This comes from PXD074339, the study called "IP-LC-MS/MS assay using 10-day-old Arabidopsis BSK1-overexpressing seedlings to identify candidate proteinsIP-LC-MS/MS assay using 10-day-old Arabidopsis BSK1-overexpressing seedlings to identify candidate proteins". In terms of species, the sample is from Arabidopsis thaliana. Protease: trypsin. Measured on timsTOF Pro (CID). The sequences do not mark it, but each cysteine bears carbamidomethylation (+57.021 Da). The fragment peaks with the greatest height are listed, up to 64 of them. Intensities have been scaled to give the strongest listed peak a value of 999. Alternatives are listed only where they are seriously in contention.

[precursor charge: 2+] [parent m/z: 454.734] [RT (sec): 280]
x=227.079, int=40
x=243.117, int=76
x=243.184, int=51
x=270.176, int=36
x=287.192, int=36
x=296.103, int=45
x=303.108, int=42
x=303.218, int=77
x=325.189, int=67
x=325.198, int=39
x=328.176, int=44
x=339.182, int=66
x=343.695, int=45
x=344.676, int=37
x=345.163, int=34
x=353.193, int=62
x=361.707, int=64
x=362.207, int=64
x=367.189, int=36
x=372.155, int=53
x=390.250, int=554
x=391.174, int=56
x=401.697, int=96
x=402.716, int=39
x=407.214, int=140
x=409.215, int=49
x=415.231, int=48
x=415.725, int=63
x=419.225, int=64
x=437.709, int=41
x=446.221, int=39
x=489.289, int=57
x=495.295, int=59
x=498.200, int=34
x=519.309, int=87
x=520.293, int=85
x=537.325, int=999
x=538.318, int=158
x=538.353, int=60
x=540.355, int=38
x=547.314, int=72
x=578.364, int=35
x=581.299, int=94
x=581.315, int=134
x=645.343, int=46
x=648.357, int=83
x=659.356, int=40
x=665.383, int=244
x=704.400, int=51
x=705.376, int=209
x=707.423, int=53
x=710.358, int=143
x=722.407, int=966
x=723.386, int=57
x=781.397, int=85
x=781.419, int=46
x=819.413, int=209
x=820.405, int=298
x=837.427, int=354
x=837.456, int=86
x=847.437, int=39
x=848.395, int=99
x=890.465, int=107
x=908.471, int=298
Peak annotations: 303.218 y2, 353.193 y6-NH3++, 361.707 y6++, 372.155 b4, 390.250 y3, 419.225 y7++, 446.221 p-NH3++, 519.309 y4-H2O, 520.293 y4-NH3, 537.325 y4, 648.357 y5-NH3, 665.383 y5, 704.400 y6-H2O, 705.376 y6-NH3, 722.407 y6, 819.413 y7-H2O, 820.405 y7-NH3, 837.427 y7, 908.471 p
Leading candidate: ADGQFSKR (confident, 99%)
Mods: none | Elemental formula: C38H61N13O13 | Calculated mass: 907.4512 Da | Explained intensity: 63% | Cleavages seen: 6 of 7 | Measured neutral mass: 907.453 Da | Cleavage: one end was not made by the enzyme | Order taken from the database: K7-R8